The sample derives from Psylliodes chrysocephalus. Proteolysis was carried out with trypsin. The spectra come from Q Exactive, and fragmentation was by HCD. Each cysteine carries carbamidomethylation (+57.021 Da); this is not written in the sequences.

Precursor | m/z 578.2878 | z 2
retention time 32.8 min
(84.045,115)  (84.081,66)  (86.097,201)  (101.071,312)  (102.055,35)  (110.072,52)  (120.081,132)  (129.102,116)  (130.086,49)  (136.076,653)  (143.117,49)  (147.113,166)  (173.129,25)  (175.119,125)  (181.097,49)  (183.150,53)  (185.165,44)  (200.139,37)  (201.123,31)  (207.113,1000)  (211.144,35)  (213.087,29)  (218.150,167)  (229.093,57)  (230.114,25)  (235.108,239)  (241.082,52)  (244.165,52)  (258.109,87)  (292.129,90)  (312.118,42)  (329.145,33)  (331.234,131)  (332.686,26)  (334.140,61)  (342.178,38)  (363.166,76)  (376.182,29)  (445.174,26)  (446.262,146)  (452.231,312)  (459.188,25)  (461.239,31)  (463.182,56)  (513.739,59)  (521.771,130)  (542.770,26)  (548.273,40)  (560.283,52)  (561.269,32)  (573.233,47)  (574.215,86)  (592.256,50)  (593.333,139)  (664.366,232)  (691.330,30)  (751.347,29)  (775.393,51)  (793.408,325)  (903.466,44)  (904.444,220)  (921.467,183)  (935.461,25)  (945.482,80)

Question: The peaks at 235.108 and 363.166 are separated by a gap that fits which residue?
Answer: The step is 128.058; glutamine (Q) has residue mass 128.059 and matches it.

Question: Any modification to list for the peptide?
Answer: Modifications to report: none.

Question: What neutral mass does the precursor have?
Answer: 1154.561 Da, the result of (m/z minus 1.00728) times 2.

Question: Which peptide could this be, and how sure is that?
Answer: AYQEAFDIAK 99%

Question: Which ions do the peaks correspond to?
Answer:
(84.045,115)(imm. E-18)  (84.081,66)(imm. K-17)  (86.097,201)(imm. L/I)  (101.071,312)(imm. Q)  (102.055,35)(imm. E)  (110.072,52)(unknown)  (120.081,132)(imm. F)  (129.102,116)(y1-18)  (130.086,49)(y1-17)  (136.076,653)(imm. Y)  (143.117,49)(unknown)  (147.113,166)(y1)  (173.129,25)(unknown)  (175.119,125)(unknown)  (181.097,49)(unknown)  (183.150,53)(unknown)  (185.165,44)(unknown)  (200.139,37)(y2-18)  (201.123,31)(y2-17)  (207.113,1000)(a2)  (211.144,35)(unknown)  (213.087,29)(unknown)  (218.150,167)(y2)  (229.093,57)(unknown)  (230.114,25)(QE-28 internal)  (235.108,239)(b2)  (241.082,52)(unknown)  (244.165,52)(unknown)  (258.109,87)(QE internal)  (292.129,90)(YQ internal)  (312.118,42)(unknown)  (329.145,33)(QEA internal)  (331.234,131)(y3)  (332.686,26)(y6^2+)  (334.140,61)(AFD internal)  (342.178,38)(unknown)  (363.166,76)(b3)  (376.182,29)(unknown)  (445.174,26)(unknown)  (446.262,146)(y4)  (452.231,312)(y8-18^2+)  (459.188,25)(unknown)  (461.239,31)(y8^2+)  (463.182,56)(EAFD internal)  (513.739,59)(unknown)  (521.771,130)(unknown)  (542.770,26)(y9^2+)  (548.273,40)(unknown)  (560.283,52)(unknown)  (561.269,32)(unknown)  (573.233,47)(unknown)  (574.215,86)(unknown)  (592.256,50)(unknown)  (593.333,139)(y5)  (664.366,232)(y6)  (691.330,30)(unknown)  (751.347,29)(unknown)  (775.393,51)(y7-18)  (793.408,325)(y7)  (903.466,44)(unknown)  (904.444,220)(y8-17)  (921.467,183)(y8)  (935.461,25)(unknown)  (945.482,80)(unknown)

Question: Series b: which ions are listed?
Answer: b2 and b3.

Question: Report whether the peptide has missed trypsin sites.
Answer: It has none.

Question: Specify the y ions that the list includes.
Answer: y1, y2, y3, y4, y5, y6, y7, y8 and y9.

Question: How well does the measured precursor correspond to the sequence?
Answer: +0.2 ppm, based on a calculated m/z of 578.2877.